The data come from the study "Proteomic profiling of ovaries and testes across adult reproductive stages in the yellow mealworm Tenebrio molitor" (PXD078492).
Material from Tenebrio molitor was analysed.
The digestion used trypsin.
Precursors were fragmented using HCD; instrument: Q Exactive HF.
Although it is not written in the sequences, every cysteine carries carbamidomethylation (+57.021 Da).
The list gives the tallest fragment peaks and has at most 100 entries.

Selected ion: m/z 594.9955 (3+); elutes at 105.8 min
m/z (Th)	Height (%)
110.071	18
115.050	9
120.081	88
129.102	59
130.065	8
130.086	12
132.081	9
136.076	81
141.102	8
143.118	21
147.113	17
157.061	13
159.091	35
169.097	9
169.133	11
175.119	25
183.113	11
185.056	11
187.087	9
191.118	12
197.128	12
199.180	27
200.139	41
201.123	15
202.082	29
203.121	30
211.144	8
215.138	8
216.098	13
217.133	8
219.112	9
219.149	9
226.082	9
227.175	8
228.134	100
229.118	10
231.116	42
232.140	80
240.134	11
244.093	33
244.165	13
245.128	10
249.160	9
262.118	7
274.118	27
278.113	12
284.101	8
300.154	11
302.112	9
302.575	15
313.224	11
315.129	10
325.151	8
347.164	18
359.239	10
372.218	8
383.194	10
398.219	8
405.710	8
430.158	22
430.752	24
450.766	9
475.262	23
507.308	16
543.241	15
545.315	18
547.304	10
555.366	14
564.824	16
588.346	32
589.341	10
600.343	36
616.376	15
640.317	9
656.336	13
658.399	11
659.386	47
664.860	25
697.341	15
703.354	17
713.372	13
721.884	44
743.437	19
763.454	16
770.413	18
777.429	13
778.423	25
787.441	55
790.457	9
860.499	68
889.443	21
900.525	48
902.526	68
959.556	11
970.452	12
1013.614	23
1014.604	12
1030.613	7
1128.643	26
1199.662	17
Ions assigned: 175.119 is y1 +R, 232.140 is y2 +G, 347.164 is y3 +D, 475.262 is y4 +K, 588.346 is y5 +L, 659.386 is y6 +A, 787.441 is y7 +Q, 900.525 is y8 +L, 450.766 is y8²⁺, 1013.614 is y9 +L, 507.308 is y9²⁺, 1128.643 is y10 +D, 564.824 is y10²⁺, 1199.662 is y11 +A, 600.343 is y11²⁺, 664.860 is y12²⁺ +E, 721.884 is y13²⁺ +N, 778.423 is y14²⁺ +I, 115.050 is b2 +GG, 228.134 is b3 +I, 770.413 is y7-NH3, 713.372 is y13-NH3²⁺, 200.139 is a3, 300.154 is internal ADL, 313.224 is internal ALK, 315.129 is internal NEA, 430.158 is internal NEAD
Top hit: GGIINEADLLQALKDGR, probability 0.99
PTMs: none | Theoretical neutral mass: 1781.9636 Da | Error: +0.6 ppm | Protein's organism: Tenebrio molitor | Stretches of unproven order: none